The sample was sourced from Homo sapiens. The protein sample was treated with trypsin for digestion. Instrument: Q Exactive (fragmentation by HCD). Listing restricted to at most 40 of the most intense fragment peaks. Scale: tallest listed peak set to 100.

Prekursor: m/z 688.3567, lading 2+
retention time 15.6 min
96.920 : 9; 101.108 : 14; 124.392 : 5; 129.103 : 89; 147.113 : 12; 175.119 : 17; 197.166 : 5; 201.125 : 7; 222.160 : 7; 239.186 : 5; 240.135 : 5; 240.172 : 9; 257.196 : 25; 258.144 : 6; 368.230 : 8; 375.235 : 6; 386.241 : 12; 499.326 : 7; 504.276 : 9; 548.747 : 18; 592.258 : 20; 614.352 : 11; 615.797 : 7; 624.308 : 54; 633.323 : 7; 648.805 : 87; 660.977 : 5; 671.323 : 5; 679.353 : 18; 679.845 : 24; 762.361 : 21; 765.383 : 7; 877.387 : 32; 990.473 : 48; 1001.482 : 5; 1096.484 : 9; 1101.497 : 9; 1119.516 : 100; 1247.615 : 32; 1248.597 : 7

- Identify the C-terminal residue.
  Arginine (R)

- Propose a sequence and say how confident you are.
  KKELDEEESIR (99%)

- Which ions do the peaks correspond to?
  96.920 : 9 ?; 101.108 : 14 a1; 124.392 : 5 ?; 129.103 : 89 ?; 147.113 : 12 ?; 175.119 : 17 y1; 197.166 : 5 ?; 201.125 : 7 internal-SI; 222.160 : 7 ?; 239.186 : 5 b2-H2O; 240.135 : 5 internal-KE-H2O; 240.172 : 9 b2-NH3; 257.196 : 25 b2; 258.144 : 6 internal-KE; 368.230 : 8 b3-H2O; 375.235 : 6 y3; 386.241 : 12 b3; 499.326 : 7 b4; 504.276 : 9 y4; 548.747 : 18 ?; 592.258 : 20 ?; 614.352 : 11 b5; 615.797 : 7 y10-NH3++; 624.308 : 54 y10++; 633.323 : 7 y5; 648.805 : 87 ?; 660.977 : 5 ?; 671.323 : 5 ?; 679.353 : 18 parent-H2O++; 679.845 : 24 parent-NH3++; 762.361 : 21 y6; 765.383 : 7 ?; 877.387 : 32 y7; 990.473 : 48 y8; 1001.482 : 5 b8; 1096.484 : 9 ?; 1101.497 : 9 y9-H2O; 1119.516 : 100 y9; 1247.615 : 32 y10; 1248.597 : 7 ?